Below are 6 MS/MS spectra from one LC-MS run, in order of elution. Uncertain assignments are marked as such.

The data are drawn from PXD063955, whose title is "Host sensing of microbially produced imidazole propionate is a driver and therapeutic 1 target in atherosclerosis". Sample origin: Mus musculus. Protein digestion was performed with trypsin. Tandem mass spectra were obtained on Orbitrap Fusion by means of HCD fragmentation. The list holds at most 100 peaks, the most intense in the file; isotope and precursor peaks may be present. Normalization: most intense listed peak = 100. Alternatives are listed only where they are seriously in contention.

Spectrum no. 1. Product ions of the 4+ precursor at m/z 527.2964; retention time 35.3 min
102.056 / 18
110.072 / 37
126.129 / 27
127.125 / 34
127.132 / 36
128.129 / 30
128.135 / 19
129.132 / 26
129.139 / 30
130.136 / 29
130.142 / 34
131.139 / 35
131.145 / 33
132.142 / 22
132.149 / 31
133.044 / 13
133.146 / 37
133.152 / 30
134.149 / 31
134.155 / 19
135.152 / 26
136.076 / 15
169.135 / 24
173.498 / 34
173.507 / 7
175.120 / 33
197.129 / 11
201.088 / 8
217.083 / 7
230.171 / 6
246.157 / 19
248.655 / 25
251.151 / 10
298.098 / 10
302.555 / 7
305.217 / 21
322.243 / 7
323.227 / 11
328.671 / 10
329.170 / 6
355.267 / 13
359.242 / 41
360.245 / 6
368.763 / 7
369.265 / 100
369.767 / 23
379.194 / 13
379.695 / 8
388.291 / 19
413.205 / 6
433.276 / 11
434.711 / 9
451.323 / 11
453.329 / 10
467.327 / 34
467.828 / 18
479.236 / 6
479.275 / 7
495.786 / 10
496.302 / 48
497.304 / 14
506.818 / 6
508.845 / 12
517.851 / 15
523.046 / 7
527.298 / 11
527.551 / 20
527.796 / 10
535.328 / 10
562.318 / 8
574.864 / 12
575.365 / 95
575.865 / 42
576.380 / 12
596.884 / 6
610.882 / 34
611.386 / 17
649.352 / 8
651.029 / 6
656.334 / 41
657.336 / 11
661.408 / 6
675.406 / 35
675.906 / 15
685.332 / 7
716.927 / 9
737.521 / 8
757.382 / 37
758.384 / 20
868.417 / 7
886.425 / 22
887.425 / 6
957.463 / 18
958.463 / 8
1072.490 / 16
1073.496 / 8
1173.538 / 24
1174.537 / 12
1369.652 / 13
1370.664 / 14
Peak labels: 175.120 y1+, 246.157 y2+, 359.242 y3+, 496.302 y4+, 248.655 y4++, 656.334 y5+, 328.671 y5++, 757.382 y6+, 379.194 y6++, 886.425 y7+, 957.463 y8+, 479.236 y8++, 1072.490 y9+, 1173.538 y10+, 1369.652 y12+, 685.332 y12++, 737.521 b1+, 369.265 b1++, 467.327 b3++, 517.851 b4++, 575.365 b5++, 610.882 b6++, 675.406 b7++, 479.275 y4-NH3+, 868.417 y7-H2O+, 434.711 y7-H2O++, 508.845 b4-H2O++, 716.927 b8-H2O++, 523.046 parent-NH3++++, 527.298 parent++++, 169.135 internal PV-CO, 197.129 internal PV, 201.088 internal AE, 217.083 internal TD, 251.151 internal HL, 298.098 internal C[+57.0215]H, 413.205 internal PVTD, 102.056 imm. E, 110.072 imm. H, 133.044 imm. C(cam), 305.217 tag ion, 126.129 reporter ion, 127.125 reporter ion, 127.132 reporter ion, 128.129 reporter ion, 128.135 reporter ion, 129.132 reporter ion, 129.139 reporter ion, 130.136 reporter ion, 130.142 reporter ion, 131.139 reporter ion, 131.145 reporter ion, 132.142 reporter ion, 132.149 reporter ion, 133.146 reporter ion, 133.152 reporter ion, 134.149 reporter ion, 134.155 reporter ion, 135.152 reporter ion, 329.170 y5++ isotope, 360.245 y3+ isotope, 369.767 b1++ isotope, 379.695 y6++ isotope, 467.828 b3++ isotope, 497.304 y4+ isotope, 527.551 parent++++ isotope, 575.865 b5++ isotope, 611.386 b6++ isotope, 657.336 y5+ isotope, 675.906 b7++ isotope, 758.384 y6+ isotope, 887.425 y7+ isotope, 958.463 y8+ isotope, 1073.496 y9+ isotope, 1174.537 y10+ isotope, 1370.664 y12+ isotope
Peptide: [+304.2071]-K[+304.2071]PVTDAETC[+57.0215]HLAR, 0.75

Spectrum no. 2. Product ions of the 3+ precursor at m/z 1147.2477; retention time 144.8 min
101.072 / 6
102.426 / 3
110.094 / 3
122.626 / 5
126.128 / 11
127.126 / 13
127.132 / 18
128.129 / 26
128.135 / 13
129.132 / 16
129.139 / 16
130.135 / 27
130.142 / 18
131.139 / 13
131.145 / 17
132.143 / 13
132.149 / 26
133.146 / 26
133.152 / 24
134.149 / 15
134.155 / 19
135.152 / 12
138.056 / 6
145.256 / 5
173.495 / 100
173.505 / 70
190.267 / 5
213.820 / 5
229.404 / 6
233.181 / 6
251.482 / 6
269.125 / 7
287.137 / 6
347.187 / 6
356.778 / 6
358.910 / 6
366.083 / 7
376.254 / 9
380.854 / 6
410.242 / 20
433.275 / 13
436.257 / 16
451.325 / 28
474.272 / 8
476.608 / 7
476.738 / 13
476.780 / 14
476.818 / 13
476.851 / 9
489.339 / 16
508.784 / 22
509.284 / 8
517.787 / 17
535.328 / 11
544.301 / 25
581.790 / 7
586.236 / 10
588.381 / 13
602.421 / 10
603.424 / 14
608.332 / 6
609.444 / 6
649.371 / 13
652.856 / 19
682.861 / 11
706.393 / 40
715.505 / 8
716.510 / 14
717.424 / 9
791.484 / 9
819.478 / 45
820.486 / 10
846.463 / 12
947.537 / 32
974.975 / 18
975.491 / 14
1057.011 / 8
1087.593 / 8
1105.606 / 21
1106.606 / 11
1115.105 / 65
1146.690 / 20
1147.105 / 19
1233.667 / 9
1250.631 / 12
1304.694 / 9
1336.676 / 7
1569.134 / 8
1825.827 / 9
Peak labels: 451.325 y1+, 588.381 y2+, 717.424 y3+, 846.463 y4+, 1250.631 y8+, 974.975 y14++, 436.257 b1+, 535.328 b2+, 649.371 b4+, 706.393 b5+, 819.478 b6+, 947.537 b7+, 1105.606 b9+, 1233.667 b10+, 1304.694 b11+, 1087.593 b9-H2O+, 791.484 a6+, 269.125 internal QSA-H2O, 287.137 internal QSA, 586.236 internal PTEEE, 101.072 imm. Q, 126.128 reporter ion, 127.126 reporter ion, 127.132 reporter ion, 128.129 reporter ion, 128.135 reporter ion, 129.132 reporter ion, 129.139 reporter ion, 130.135 reporter ion, 130.142 reporter ion, 131.139 reporter ion, 131.145 reporter ion, 132.143 reporter ion, 132.149 reporter ion, 133.146 reporter ion, 133.152 reporter ion, 134.149 reporter ion, 134.155 reporter ion, 135.152 reporter ion, 820.486 b6+ isotope, 1106.606 b9+ isotope
Peptide: [+304.2071]-MVGGGLQSAQASVPTEEELSSTEEEHK[+304.2071] isolated at M+1, 0.99
Protein match: Tyrosine-protein phosphatase non-receptor type 1 (Ptpn1, P35821)
Protein's organism: Mus musculus

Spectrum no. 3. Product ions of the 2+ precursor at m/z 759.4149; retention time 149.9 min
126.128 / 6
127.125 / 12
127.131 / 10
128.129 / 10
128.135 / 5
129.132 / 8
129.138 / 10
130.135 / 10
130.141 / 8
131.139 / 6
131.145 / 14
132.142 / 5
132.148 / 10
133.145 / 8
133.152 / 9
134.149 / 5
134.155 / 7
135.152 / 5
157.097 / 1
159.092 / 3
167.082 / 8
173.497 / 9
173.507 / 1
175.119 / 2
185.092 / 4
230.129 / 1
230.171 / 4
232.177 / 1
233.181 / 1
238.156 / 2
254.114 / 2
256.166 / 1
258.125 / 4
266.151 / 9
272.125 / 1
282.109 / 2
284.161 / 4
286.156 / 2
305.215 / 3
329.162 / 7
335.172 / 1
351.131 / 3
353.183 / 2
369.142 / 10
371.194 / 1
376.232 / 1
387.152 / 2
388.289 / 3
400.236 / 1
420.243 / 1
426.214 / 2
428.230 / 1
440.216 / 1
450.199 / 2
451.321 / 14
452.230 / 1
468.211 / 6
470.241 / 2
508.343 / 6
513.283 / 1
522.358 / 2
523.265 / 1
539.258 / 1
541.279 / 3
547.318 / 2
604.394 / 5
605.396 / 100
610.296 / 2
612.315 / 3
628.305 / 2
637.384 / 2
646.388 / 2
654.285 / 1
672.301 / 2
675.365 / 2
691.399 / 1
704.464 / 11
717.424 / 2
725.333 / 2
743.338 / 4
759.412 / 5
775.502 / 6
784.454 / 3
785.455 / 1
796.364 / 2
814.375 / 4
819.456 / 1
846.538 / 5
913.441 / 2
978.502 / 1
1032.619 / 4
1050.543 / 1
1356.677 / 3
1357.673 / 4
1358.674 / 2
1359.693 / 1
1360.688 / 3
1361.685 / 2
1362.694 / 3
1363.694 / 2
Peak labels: 451.321 y1+, 508.343 y2+, 605.396 y3+, 704.464 y4+, 775.502 y5+, 846.538 y6+, 1032.619 y7+, 387.152 b4+, 672.301 b6+, 743.338 b7+, 814.375 b8+, 913.441 b9+, 282.109 b3-H2O+, 369.142 b4-H2O+, 468.211 b5-H2O+, 654.285 b6-H2O+, 725.333 b7-H2O+, 796.364 b8-H2O+, 272.125 a3+, 157.097 internal SP-CO, 167.082 internal SP-H2O, 185.092 internal SP, 230.129 internal WA-CO, 258.125 internal WA, 266.151 internal PSV-H2O, 284.161 internal PSV, 286.156 internal VW, 329.162 internal WAA, 371.194 internal SPSV, 428.230 internal VWAA, 470.241 internal PSVW, 541.279 internal PSVWA, 612.315 internal PSVWAA, 159.092 imm. W, 305.215 tag ion, 126.128 reporter ion, 127.125 reporter ion, 127.131 reporter ion, 128.129 reporter ion, 128.135 reporter ion, 129.132 reporter ion, 129.138 reporter ion, 130.135 reporter ion, 130.141 reporter ion, 131.139 reporter ion, 131.145 reporter ion, 132.142 reporter ion, 132.148 reporter ion, 133.145 reporter ion, 133.152 reporter ion, 134.149 reporter ion, 134.155 reporter ion, 135.152 reporter ion
Peptide: DSPSVWAAVPGK[+304.2071], 0.99
Protein match: Profilin-1 (Pfn1, P62962)
Protein's organism: Mus musculus

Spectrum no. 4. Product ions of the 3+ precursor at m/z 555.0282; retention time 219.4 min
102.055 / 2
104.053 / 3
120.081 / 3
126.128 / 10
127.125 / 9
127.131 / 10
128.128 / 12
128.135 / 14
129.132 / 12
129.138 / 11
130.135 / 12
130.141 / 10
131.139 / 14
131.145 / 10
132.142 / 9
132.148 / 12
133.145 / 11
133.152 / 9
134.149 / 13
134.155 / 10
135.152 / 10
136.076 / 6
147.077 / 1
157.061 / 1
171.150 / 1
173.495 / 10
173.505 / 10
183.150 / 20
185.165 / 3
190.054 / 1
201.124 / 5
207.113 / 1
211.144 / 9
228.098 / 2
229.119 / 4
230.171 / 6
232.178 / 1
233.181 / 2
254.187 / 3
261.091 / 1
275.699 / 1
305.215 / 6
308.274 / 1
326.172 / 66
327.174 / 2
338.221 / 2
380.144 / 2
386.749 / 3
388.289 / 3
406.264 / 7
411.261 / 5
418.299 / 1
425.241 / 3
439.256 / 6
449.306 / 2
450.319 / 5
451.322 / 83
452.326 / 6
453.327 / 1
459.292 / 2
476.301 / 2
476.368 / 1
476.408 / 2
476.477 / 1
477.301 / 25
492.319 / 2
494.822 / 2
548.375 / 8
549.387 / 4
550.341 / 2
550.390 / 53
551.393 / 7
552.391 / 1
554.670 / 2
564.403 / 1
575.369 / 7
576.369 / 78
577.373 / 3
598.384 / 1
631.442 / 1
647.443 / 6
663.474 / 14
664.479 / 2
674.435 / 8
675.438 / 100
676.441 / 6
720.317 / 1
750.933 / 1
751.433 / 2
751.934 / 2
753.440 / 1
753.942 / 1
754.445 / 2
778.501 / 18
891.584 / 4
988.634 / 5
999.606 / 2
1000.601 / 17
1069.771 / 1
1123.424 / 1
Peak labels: 451.322 y1+, 550.390 y2+, 275.699 y2++, 663.474 y3+, 778.501 y4+, 891.584 y5+, 988.634 y6+, 494.822 y6++, 406.264 b1+, 477.301 b2+, 576.369 b3+, 675.438 b4+, 1000.601 b7+, 459.292 b2-H2O+, 449.306 a2+, 548.375 a3+, 647.443 a4+, 183.150 internal PL-CO, 201.124 internal LD-CO, 211.144 internal PL, 229.119 internal LD, 326.172 internal PLD, 425.241 internal VPLD, 439.256 internal PLDL, 305.215 tag ion, 126.128 reporter ion, 127.125 reporter ion, 127.131 reporter ion, 128.128 reporter ion, 128.135 reporter ion, 129.132 reporter ion, 129.138 reporter ion, 130.135 reporter ion, 130.141 reporter ion, 131.139 reporter ion, 131.145 reporter ion, 132.142 reporter ion, 132.148 reporter ion, 133.145 reporter ion, 133.152 reporter ion, 134.149 reporter ion, 134.155 reporter ion, 135.152 reporter ion, 327.174 internal PLD isotope, 452.326 y1+ isotope, 453.327 y1+ 2nd isotope, 551.393 y2+ isotope, 577.373 b3+ isotope, 664.479 y3+ isotope, 676.441 b4+ isotope
Peptide: [+304.2071]-TAVVPLDLVK[+304.2071], 0.99
Protein match: Solute carrier family 25 member 3 (Slc25a3, Q8VEM8)
Protein's organism: Mus musculus
Specificity: one end was not made by the enzyme

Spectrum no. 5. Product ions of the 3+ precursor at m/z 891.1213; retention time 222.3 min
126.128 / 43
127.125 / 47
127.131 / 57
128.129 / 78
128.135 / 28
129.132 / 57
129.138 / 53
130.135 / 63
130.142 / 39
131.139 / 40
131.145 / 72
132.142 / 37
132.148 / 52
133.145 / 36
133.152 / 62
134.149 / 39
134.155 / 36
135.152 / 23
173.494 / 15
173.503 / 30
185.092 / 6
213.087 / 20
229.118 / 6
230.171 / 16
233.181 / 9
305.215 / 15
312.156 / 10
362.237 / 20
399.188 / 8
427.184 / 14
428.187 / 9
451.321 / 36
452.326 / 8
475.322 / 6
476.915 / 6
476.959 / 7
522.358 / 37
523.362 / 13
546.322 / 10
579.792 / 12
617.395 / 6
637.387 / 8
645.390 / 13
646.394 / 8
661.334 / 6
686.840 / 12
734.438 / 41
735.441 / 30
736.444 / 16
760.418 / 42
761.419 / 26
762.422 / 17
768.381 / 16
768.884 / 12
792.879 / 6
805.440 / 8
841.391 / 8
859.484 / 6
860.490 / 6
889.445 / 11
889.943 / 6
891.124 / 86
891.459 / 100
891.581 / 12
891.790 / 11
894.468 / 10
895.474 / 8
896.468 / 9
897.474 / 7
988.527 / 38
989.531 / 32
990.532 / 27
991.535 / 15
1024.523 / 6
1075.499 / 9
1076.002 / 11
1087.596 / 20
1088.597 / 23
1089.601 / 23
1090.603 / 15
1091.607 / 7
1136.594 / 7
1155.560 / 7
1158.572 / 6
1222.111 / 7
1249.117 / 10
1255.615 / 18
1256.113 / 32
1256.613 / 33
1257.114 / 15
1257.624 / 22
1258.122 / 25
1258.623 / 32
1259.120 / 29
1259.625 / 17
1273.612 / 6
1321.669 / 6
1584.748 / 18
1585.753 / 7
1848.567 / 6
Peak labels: 451.321 y1+, 522.358 y2+, 637.387 y3+, 734.438 y4+, 894.468 y5+, 1136.594 y7+, 1273.612 y8+, 686.840 y9++, 1584.748 y11+, 792.879 y11++, 1155.560 y18++, 362.237 b1+, 546.322 b3+, 645.390 b4+, 760.418 b5+, 859.484 b6+, 988.527 b7+, 1087.596 b8+, 617.395 a4+, 891.124 parent+++, 185.092 internal PS, 213.087 internal PD, 229.118 internal VE, 312.156 internal VPD, 399.188 internal PSVD, 305.215 tag ion, 126.128 reporter ion, 127.125 reporter ion, 127.131 reporter ion, 128.129 reporter ion, 128.135 reporter ion, 129.132 reporter ion, 129.138 reporter ion, 130.135 reporter ion, 130.142 reporter ion, 131.139 reporter ion, 131.145 reporter ion, 132.142 reporter ion, 132.148 reporter ion, 133.145 reporter ion, 133.152 reporter ion, 134.149 reporter ion, 134.155 reporter ion, 135.152 reporter ion, 452.326 y1+ isotope, 523.362 y2+ isotope, 646.394 b4+ isotope, 735.441 y4+ isotope, 736.444 y4+ 2nd isotope, 761.419 b5+ isotope, 762.422 b5+ 2nd isotope, 860.490 b6+ isotope, 891.459 parent+++ isotope, 891.790 parent+++ 2nd isotope, 895.474 y5+ isotope, 989.531 b7+ isotope, 990.532 b7+ 2nd isotope, 991.535 b7+ 3rd isotope, 1088.597 b8+ isotope, 1089.601 b8+ 2nd isotope, 1090.603 b8+ 3rd isotope, 1585.753 y11+ isotope
Peptide: [+304.2071]-GPSVDVEVPDVDLEC[+57.0215]PDAK[+304.2071] + a sodium ion in place of a proton (+21.982 Da) (site open), 0.90
Protein match: AHNAK nucleoprotein (Ahnak, E9Q616)
Protein's organism: Mus musculus

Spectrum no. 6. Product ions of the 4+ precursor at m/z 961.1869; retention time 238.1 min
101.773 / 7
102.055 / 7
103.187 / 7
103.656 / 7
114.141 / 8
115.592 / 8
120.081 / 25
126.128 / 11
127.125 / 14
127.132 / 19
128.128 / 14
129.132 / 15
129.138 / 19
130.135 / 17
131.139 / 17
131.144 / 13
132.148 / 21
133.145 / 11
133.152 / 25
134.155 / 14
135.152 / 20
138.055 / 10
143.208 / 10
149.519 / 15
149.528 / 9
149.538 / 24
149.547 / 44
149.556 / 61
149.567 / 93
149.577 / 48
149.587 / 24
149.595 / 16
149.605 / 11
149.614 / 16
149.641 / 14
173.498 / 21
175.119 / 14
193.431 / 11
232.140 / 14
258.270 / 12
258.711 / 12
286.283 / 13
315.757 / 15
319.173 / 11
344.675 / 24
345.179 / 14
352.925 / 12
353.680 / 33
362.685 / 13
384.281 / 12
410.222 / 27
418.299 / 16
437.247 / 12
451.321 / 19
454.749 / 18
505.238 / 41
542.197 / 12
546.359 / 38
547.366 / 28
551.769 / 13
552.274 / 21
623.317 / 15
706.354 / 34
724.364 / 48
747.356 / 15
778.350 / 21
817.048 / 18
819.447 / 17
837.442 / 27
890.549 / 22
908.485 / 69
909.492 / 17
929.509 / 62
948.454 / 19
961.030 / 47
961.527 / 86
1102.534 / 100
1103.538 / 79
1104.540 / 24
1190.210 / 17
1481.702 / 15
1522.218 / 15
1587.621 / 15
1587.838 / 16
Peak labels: 175.119 y1+, 232.140 y2+, 319.173 y3+, 505.238 y5+, 778.350 y7+, 948.454 y9+, 1102.534 y11+, 551.769 y11++, 623.317 b3+, 724.364 b4+, 837.442 b5+, 908.485 b6+, 706.354 b4-H2O+, 819.447 b5-H2O+, 102.055 imm. E, 120.081 imm. F, 126.128 reporter ion, 127.125 reporter ion, 127.132 reporter ion, 128.128 reporter ion, 129.132 reporter ion, 129.138 reporter ion, 130.135 reporter ion, 131.139 reporter ion, 131.144 reporter ion, 132.148 reporter ion, 133.145 reporter ion, 133.152 reporter ion, 134.155 reporter ion, 135.152 reporter ion, 552.274 y11++ isotope, 909.492 b6+ isotope, 1103.538 y11+ isotope, 1104.540 y11+ 2nd isotope
Peptide: [+304.2071]-GC[+57.0215]TTLAGTGDASDASSSFAESAFNEPGGLC[+57.0215]IGESGR isolated at M+1, 0.85
Protein match: NHL repeat-containing protein 2 (Nhlrc2, Q8BZW8)
Protein's organism: Mus musculus